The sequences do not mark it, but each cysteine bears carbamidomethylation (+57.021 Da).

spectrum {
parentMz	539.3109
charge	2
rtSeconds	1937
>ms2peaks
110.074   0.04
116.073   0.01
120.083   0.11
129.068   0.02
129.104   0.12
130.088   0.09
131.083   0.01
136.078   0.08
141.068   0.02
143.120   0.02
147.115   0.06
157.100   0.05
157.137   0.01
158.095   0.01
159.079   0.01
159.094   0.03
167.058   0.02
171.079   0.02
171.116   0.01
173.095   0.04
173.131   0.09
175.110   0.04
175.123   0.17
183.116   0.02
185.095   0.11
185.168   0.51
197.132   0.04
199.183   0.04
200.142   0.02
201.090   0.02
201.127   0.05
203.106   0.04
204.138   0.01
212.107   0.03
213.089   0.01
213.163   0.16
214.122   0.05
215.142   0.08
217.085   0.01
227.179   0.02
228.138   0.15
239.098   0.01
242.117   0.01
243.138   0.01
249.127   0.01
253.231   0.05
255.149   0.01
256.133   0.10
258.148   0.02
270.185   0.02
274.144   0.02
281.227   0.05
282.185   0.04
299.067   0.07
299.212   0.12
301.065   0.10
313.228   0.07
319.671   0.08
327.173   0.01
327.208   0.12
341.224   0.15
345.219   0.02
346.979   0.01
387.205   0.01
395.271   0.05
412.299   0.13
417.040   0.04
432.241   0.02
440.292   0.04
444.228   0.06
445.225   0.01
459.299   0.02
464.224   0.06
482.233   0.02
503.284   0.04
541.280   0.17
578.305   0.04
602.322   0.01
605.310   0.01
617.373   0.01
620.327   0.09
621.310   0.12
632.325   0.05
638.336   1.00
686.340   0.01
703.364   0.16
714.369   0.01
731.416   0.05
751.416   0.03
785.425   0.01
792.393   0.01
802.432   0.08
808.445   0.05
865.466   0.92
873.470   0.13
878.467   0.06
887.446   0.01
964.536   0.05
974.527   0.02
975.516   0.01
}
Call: LVGGLPPGPDR (99%)
Mods: none
Molecular formula: C48H80N14O14
Monoisotopic mass: 1076.5978 Da
Error: +8.7 ppm
Protein: Kelch-like protein 14 (KLHL14, Q9P2G3)
Species: Homo sapiens
Measured neutral mass: 1076.607 Da
Residues the ladder does not order: P9-D10
Marked peaks: y6+ (638.336) | y9+ (865.466) | a2+ (185.168) | y5+ (541.280) | y1+ (175.123) | b2+ (213.163) | int(GGL) (228.138) | a5+ (412.299) | b4+ (327.208) | int(VG-CO) (129.104) | a4+ (299.212) | y6-NH3+ (621.310) | int(PD-CO) (185.095) | y6-H2O+ (620.327) | y6++ (319.671) | int(PPGPD) (464.224) | y4+ (444.228) | y8+ (808.445) | int(VG) (157.100) | y10+ (964.536) | int(VGG) (214.122) | b5+ (440.292) | y7+ (751.416) | int(GL-CO) (143.120) | b3+ (270.185) | y1-NH3+ (158.095) | y3+ (387.205) | int(GL) (171.116) | int(PD) (213.089)

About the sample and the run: Sample organism: Homo sapiens. Fragment ions were generated by HCD.